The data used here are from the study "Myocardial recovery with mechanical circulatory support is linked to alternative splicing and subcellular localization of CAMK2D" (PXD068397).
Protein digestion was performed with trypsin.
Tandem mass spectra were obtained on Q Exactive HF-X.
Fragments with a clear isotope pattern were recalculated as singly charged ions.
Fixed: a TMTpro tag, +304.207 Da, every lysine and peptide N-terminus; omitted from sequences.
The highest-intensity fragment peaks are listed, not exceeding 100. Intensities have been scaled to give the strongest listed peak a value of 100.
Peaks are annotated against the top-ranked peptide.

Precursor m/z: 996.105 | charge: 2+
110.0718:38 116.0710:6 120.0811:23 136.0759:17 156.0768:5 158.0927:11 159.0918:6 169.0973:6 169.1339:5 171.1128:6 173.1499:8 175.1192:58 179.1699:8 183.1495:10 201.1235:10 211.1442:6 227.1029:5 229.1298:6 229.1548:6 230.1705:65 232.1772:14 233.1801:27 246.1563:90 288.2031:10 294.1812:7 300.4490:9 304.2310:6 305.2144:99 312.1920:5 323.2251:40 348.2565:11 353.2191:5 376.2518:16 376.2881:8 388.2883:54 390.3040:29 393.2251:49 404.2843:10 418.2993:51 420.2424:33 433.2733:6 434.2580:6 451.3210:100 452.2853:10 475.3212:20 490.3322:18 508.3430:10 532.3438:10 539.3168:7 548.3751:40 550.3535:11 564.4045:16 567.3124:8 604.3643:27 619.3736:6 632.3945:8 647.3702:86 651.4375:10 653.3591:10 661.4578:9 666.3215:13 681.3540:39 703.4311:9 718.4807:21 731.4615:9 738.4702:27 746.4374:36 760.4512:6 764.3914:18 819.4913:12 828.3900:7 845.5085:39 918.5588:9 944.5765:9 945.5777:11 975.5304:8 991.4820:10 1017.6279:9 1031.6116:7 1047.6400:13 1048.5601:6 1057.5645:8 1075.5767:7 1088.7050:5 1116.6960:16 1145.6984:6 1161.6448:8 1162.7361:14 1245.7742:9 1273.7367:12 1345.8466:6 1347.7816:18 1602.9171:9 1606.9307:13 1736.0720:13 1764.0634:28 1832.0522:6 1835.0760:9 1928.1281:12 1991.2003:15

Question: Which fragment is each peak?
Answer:
mz,ion
229.1548,y2
661.4578,y3
718.4807,y4
1047.6400,y7
1245.7742,y9
418.2993,b1
475.3212,b2
532.3438,b3
647.3702,b4
746.4374,b5
845.5085,b6
944.5765,b7
1031.6116,b8
1273.7367,b10
211.1442,y2-H2O
390.3040,a1
619.3736,a4
1991.2003,precursor
305.2144,cleaved tag
945.5777,b7 isotope

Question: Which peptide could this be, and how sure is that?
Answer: {"LGGN(+0.98)VVVSLEGKPL": "99%"}

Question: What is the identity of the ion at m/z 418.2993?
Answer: The signal at m/z 418.2993 corresponds to b1, namely the first residue (L), charge 1+.